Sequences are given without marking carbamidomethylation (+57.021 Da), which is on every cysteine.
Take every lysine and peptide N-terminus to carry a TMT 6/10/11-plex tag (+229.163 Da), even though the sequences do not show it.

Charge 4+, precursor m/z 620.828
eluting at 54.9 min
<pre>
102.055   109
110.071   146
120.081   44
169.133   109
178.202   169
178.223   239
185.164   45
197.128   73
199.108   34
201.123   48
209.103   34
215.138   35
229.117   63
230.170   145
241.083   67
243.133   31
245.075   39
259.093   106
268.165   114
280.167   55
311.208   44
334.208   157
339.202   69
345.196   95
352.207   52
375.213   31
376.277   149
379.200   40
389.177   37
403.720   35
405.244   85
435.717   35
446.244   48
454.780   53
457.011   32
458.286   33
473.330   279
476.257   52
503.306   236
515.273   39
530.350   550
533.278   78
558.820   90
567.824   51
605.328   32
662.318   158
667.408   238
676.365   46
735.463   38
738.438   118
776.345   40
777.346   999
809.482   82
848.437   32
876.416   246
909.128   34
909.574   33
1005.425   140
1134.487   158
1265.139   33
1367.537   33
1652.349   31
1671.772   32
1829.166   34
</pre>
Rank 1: DTSEDVEELVEPVAAHGPK
Match probability: 0.99
Mods: only the fixed ones; Formula: C102[13C]8H176N24[15N]2O38; Theoretical neutral mass: 2479.2848 Da; Explained intensity: 74%; Bonds covered: 15 of 18; Observed mass: 2479.283 Da
Interpreted peaks:
102.055  immonium E
110.071  immonium H
169.133  internal-PV-CO
197.128  internal-PV
201.123  internal-VE-CO
209.103  internal-AH
215.138  internal-EL-CO
229.117  internal-VE
230.170  tag ion
241.083  internal-EE-H2O
243.133  internal-EL
245.075  internal-ED
259.093  internal-EE
268.165  internal-PVA
334.208  y4++
339.202  internal-PVAA
345.196  b1+
376.277  y1+
405.244  y6++
446.244  b2+
454.780  y7++
473.330  y2+
503.306  y8++
530.350  y3+
533.278  b3+
558.820  y9-H2O++
567.824  y9++
662.318  b4+
667.408  y4+
738.438  y5+
777.346  b5+
809.482  y6+
876.416  b6+

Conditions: The sample originates from Mus musculus. Experimental condition: run type: fraction series; material: tibialis anterior muscle. Proteolysis was carried out with trypsin. The spectra come from LTQ Orbitrap Elite, and fragmentation was by HCD.